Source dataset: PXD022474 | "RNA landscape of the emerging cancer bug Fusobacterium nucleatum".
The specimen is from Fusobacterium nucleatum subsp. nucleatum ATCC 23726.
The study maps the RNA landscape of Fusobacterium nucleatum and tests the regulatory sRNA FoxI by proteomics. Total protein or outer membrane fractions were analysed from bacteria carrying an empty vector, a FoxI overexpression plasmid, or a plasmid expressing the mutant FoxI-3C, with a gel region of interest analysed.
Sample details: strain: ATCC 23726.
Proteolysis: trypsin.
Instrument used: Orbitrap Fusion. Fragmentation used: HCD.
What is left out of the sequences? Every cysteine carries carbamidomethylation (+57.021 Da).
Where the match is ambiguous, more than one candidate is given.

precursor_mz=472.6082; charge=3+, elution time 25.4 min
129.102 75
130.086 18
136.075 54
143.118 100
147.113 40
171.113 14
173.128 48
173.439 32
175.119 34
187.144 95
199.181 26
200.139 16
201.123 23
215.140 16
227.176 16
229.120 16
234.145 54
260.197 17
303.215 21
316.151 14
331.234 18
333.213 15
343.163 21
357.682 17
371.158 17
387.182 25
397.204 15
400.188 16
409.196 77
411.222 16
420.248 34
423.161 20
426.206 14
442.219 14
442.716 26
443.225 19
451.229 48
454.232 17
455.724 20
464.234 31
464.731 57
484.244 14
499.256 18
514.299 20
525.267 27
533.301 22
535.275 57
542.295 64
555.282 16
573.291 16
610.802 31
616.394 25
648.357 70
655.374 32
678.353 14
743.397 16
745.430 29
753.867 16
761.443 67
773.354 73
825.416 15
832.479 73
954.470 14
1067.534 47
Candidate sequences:
- AKENVIIIDSVSK | very strong, 99%
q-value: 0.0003; Precursor neutral mass: 1414.803 Da; Stretches of unproven order: A1-K2, E3-N4
Matched peaks:
  147.11 y1
  234.15 y2
  333.21 y3
  420.25 y4
  535.28 y5
  648.36 y6
  761.44 y7
  200.14 b2
  443.23 b4
  542.30 b5
  655.37 b6
  129.10 y1-H2O
  130.09 y1-NH3
  426.21 b4-NH3
  525.27 b5-NH3
  533.30 b10-H2O^2
  514.30 a5
  316.15 int IDS
  343.16 int ENV